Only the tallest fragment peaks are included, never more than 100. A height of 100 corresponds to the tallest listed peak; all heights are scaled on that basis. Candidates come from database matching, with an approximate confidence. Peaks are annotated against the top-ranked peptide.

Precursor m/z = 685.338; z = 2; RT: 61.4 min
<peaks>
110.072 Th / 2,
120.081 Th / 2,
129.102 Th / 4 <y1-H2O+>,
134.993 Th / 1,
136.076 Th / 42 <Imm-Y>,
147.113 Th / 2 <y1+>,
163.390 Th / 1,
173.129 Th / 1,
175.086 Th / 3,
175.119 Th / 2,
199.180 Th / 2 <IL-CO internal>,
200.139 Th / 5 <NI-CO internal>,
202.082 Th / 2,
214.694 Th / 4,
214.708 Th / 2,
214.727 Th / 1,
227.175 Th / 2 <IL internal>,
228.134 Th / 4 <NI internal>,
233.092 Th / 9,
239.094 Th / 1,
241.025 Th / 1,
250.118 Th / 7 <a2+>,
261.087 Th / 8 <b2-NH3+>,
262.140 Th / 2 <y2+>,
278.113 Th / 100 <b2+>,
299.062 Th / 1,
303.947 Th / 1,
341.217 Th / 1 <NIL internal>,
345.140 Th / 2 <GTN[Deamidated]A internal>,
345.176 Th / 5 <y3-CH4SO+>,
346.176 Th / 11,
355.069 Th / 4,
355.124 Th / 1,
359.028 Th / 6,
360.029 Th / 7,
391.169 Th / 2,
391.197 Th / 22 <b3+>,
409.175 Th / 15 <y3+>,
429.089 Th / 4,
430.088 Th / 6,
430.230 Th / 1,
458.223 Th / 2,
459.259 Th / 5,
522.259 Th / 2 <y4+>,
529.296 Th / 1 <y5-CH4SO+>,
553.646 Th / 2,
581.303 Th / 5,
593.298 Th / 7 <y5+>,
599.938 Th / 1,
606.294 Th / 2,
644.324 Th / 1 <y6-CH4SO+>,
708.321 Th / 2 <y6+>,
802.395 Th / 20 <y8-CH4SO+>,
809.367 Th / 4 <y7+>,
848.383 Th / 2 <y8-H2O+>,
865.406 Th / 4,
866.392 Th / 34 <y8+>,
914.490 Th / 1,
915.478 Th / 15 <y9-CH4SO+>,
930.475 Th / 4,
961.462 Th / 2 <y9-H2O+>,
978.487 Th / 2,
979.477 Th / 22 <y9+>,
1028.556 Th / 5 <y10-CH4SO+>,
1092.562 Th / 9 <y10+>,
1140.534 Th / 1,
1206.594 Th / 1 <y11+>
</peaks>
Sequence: YNILGTN[Deamidated]AIM[Oxidation]DK, 0.99
Modifications: deamidation on N7 and oxidation on M10 | Share of listed intensity explained: 77% | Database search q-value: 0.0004 | From protein: Heterogeneous nuclear ribonucleoprotein U-like protein 1 (Hnrnpul1, Q8VDM6) | Residues: 451-462 | Observed mass: 1368.661 Da

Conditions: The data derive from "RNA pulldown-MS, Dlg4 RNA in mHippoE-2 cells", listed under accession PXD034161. Sample from Mus musculus. Conditions of this sample: strain: mHippoE-2; material: hippocampal cell line lysate; extract: RNA pulldown, streptavidin-agarose, biotin elution. The protease here was trypsin. Instrument of acquisition: Q Exactive HF.